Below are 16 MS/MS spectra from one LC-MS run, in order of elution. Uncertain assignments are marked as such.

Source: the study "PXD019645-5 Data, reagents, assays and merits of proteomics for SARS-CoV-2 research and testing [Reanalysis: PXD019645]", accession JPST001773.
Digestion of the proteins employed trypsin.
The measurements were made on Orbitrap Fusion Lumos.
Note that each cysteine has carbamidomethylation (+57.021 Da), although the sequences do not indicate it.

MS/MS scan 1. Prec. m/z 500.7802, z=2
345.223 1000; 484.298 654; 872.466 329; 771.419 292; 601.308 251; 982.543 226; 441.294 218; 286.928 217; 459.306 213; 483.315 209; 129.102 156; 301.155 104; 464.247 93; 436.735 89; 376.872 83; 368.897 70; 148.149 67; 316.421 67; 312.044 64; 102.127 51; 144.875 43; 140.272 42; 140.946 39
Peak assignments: y5++ (301.155), y8++ (436.735), y4 (464.247), y5 (601.308), y7 (771.419), y8 (872.466)
Ranked matches:
* KTGIHTSTR: 0.90
Precursor error: -0.3 ppm
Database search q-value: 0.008
Order not shown by the fragments: G3-I4, T6-R9

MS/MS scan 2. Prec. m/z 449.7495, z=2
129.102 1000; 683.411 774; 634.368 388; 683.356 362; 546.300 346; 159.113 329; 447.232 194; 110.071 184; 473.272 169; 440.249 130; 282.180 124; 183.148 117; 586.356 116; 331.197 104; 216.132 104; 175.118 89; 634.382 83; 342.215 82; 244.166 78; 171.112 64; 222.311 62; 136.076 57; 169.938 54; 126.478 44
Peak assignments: none
Ranked matches: unassigned

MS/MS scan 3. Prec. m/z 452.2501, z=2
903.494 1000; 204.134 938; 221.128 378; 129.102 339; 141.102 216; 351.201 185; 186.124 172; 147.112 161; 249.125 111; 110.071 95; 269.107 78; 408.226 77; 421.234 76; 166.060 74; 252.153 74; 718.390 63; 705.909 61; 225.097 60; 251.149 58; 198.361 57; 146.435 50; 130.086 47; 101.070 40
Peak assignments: none
Ranked matches: unassigned

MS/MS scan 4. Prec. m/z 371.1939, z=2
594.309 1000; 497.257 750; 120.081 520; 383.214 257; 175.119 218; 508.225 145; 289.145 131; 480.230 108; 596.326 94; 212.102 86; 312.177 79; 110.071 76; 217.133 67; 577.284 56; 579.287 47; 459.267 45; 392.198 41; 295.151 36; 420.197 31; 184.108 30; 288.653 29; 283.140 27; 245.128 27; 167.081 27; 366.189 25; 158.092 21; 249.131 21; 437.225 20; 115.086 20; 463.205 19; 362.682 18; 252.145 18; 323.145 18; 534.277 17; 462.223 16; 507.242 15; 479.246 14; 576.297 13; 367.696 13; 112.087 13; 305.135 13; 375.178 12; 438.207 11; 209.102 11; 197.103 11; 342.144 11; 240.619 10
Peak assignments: none
Ranked matches: no reliable match

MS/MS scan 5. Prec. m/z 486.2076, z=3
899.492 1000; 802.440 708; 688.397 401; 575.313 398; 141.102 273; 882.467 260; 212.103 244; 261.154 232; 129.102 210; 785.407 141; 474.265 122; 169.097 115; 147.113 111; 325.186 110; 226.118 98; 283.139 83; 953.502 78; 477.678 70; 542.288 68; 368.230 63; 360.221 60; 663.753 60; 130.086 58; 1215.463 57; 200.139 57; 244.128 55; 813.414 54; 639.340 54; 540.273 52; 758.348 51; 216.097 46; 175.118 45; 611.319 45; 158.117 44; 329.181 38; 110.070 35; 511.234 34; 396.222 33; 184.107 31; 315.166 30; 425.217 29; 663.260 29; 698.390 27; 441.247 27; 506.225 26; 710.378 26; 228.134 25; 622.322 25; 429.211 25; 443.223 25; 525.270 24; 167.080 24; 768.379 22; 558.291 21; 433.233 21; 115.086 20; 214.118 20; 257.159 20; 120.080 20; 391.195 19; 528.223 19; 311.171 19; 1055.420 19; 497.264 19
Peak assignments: immonium H (110.070), immonium F (120.080), y1 (175.118), y3 (391.195), y8++ (528.223), y10-H2O++ (663.260), y10-NH3++ (663.753), y6 (758.348), y8 (1055.420), y9 (1215.463)
Ranked matches:
* LQCCHGFYESR: 0.35
* none of these: 0.65
Probable second peptide in the scan: APNLTNVNK, 2+, precursor 485.77. Ions: y1 (147.113), b2 (169.097), y2 (261.154), b3 (283.139), y3 (360.221), b4 (396.222), y4 (474.265), y5 (575.313), b6 (611.319), y6 (688.397), b7 (710.378), y7 (802.440), y8 (899.492)

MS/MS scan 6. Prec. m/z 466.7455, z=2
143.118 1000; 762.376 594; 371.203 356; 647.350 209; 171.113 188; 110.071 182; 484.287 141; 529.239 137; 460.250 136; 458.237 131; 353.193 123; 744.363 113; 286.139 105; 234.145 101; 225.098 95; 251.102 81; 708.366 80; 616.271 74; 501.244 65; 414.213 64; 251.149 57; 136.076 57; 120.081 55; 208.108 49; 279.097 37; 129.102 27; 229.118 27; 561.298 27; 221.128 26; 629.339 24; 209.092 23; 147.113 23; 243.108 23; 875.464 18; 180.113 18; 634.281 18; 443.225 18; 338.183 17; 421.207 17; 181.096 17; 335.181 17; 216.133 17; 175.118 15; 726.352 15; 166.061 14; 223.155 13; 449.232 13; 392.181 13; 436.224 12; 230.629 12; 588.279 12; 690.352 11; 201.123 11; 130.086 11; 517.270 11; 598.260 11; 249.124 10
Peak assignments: none
Ranked matches: no reliable match

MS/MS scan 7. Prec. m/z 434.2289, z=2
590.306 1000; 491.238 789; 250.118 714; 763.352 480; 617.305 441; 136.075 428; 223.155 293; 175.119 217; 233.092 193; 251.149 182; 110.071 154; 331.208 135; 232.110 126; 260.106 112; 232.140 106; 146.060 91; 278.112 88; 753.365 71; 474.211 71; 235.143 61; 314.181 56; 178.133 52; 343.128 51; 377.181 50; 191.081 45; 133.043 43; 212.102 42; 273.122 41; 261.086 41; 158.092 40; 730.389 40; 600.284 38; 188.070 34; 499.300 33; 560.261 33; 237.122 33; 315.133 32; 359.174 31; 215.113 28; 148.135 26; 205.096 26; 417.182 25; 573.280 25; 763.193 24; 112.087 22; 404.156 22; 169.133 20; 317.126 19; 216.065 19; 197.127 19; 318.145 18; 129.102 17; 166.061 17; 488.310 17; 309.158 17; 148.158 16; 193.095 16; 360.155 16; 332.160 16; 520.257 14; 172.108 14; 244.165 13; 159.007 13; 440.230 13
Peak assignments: immonium H (110.071), immonium R-NH3 (112.087), y1-NH3 (158.092), y1 (175.119), a2 (223.155), b2 (251.149), y2-NH3 (273.122), y5++ (309.158), y3-NH3 (404.156), y4 (520.257), y5-NH3 (600.284), y5 (617.305), y6 (730.389)
Ranked matches:
* HLPVMDR: 0.50
* none of these: 0.50
Probable second peptide in the scan: NYVCVGR, 2+, precursor 434.21. Ions: y2 (232.140), b2 (278.112), y3 (331.208), b3 (377.181), y4 (491.238), y5 (590.306), y6 (753.365)

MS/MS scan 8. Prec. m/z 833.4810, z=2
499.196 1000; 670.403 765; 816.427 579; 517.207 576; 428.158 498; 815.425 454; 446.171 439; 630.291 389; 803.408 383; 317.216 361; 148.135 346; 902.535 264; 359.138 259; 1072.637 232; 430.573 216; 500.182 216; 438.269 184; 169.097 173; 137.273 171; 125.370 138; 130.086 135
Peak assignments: none
Ranked matches: not identified

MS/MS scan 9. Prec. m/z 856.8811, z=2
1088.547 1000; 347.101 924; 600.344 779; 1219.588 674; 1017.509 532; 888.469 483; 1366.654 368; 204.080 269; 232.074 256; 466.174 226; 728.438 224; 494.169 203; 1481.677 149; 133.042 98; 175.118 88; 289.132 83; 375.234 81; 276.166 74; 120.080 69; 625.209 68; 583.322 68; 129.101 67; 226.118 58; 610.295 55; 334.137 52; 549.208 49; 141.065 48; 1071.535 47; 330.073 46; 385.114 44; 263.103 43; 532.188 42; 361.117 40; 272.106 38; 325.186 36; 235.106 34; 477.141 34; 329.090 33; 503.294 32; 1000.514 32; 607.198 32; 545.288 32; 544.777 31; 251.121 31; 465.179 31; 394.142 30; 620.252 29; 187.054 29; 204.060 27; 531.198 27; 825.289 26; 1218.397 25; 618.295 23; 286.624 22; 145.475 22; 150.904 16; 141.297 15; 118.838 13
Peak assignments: none
Ranked matches: unidentified

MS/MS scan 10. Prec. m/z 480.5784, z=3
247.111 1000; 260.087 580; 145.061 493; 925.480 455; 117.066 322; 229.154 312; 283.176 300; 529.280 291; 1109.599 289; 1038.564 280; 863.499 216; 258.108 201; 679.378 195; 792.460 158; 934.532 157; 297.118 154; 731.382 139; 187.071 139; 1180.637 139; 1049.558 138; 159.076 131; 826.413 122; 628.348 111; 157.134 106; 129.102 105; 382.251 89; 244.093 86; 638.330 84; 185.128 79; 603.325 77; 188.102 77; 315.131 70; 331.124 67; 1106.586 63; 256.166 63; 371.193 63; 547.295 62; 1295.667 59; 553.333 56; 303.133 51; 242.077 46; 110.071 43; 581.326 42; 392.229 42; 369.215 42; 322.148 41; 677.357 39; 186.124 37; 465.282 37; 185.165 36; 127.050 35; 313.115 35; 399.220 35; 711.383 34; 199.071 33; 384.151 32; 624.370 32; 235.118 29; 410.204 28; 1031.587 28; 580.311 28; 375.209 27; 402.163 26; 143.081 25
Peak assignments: none
Ranked matches: no confident match

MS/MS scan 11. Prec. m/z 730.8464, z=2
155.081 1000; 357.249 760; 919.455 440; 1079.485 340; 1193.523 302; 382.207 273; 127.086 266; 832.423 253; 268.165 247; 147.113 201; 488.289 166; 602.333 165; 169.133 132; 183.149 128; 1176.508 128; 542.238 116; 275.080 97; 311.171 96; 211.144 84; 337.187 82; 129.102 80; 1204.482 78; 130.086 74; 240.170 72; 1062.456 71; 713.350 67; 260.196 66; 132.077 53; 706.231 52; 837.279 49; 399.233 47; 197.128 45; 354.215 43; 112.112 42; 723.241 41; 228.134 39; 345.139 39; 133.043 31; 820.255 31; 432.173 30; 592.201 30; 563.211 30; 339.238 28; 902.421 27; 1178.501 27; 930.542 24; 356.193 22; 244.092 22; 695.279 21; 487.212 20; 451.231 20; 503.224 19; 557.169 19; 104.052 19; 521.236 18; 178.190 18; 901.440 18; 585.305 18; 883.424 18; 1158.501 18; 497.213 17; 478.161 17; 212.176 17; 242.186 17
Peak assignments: none
Ranked matches: unassigned

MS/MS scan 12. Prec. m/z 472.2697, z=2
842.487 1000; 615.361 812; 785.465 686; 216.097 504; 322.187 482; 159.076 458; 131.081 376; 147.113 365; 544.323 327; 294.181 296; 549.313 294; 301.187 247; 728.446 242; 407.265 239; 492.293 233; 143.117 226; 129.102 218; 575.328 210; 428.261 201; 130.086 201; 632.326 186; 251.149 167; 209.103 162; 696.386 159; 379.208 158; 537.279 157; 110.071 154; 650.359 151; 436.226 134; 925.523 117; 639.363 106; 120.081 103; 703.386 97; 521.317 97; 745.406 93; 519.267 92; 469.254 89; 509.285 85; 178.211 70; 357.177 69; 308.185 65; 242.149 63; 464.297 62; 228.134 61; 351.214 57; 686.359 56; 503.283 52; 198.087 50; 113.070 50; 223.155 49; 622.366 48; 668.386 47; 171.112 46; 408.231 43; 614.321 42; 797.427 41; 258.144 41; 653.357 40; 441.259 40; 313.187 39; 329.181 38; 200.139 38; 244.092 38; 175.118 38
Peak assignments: y1-H2O (129.102), y1-NH3 (130.086), y1 (147.113), b2-H2O (198.087), b2 (216.097), a3 (301.187), y6++ (308.185), b3 (329.181), internal-TLRG (428.261), y6 (615.361), b6 (639.363), a7 (668.386), b7 (696.386), y7 (728.446), b8 (797.427)
Ranked matches:
* NTLRGPGTK: 0.60
* none of these: 0.40

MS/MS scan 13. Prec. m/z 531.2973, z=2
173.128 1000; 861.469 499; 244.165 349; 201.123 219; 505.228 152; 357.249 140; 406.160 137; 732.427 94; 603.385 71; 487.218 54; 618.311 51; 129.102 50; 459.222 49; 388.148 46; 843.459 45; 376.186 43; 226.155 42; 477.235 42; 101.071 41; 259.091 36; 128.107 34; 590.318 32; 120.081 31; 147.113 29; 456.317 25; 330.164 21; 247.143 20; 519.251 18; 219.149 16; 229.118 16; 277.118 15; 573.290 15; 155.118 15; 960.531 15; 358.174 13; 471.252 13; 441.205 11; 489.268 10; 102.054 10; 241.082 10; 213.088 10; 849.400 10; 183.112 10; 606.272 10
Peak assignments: none
Ranked matches: no confident match

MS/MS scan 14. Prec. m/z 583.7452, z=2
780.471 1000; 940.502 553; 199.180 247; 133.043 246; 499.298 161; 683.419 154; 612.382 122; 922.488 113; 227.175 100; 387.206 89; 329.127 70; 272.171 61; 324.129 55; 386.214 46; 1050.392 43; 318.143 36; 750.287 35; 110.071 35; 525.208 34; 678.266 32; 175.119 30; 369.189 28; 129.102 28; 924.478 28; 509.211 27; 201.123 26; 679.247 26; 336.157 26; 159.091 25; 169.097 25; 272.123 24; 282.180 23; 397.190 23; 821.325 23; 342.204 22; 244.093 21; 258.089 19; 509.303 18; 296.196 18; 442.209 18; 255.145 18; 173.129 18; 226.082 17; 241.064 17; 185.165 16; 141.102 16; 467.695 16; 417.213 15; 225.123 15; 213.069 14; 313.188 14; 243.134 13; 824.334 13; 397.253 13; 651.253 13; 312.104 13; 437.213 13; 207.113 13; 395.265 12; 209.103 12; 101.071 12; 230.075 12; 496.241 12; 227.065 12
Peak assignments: none
Ranked matches: unassigned
Part of the spectrum fits: LICPAILNPR, 2+, precursor 583.84. Ions: y1 (175.119), b2 (227.175), y2 (272.171), y3 (386.214), b3 (387.206), y4 (499.298), y5 (612.382), y6 (683.419), y7 (780.471), y8 (940.502)

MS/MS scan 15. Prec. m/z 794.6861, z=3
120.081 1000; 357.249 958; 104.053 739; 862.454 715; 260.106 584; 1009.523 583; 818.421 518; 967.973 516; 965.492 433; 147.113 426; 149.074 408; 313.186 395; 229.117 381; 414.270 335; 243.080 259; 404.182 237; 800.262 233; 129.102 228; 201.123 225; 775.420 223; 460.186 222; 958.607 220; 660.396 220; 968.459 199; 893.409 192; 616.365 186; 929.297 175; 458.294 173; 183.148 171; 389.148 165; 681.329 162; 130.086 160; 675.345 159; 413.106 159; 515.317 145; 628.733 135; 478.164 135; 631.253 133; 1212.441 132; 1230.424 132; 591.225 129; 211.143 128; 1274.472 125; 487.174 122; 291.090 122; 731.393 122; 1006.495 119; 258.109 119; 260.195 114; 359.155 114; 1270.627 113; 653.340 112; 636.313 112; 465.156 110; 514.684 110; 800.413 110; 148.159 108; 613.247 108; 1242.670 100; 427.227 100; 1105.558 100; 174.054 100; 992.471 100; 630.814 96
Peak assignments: none
Ranked matches: no reliable match

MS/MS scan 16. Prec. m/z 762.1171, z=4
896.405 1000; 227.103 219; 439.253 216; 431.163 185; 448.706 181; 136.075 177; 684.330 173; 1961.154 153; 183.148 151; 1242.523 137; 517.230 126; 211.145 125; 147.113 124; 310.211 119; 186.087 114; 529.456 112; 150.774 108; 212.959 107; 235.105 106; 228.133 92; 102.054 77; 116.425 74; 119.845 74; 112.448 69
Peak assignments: none
Ranked matches: none found